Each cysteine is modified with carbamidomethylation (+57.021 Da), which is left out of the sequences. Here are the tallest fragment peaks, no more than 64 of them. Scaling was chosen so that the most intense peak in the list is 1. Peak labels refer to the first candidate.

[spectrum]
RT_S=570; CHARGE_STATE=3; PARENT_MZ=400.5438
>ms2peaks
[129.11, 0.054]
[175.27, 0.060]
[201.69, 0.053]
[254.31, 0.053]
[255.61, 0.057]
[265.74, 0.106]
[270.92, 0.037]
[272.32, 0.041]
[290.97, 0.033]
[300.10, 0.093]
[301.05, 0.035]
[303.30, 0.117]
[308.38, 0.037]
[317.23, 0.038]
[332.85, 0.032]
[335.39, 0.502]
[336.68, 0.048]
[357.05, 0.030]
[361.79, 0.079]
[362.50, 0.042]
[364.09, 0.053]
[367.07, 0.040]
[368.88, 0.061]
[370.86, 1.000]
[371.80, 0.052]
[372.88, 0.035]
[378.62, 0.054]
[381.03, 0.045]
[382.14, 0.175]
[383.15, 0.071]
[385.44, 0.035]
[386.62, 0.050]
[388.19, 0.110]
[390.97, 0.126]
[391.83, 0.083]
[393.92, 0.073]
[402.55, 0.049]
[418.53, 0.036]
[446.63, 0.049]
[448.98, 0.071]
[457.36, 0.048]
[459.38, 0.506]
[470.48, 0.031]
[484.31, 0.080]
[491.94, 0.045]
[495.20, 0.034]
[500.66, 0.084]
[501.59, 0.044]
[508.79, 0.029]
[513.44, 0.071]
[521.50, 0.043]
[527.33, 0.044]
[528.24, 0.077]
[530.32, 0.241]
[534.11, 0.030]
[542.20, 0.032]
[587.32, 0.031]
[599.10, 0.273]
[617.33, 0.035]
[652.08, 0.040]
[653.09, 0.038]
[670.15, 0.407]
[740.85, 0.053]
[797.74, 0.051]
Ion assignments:
- 175.27: y1 +R
- 670.15: y6
- 335.39: y6++
- 459.38: b5
- 530.32: b6 +A
- 265.74: b6++
- 370.86: b8++ +PI
- 390.97: y8-H2O++
Ranking: {"SAENGAPIDAVR": "medium"}

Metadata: The enzyme used for digestion was trypsin. Spectra from LTQ Orbitrap, fragmentation method CID. Fragments were measured at unit resolution, so match them within 0.5 m/z.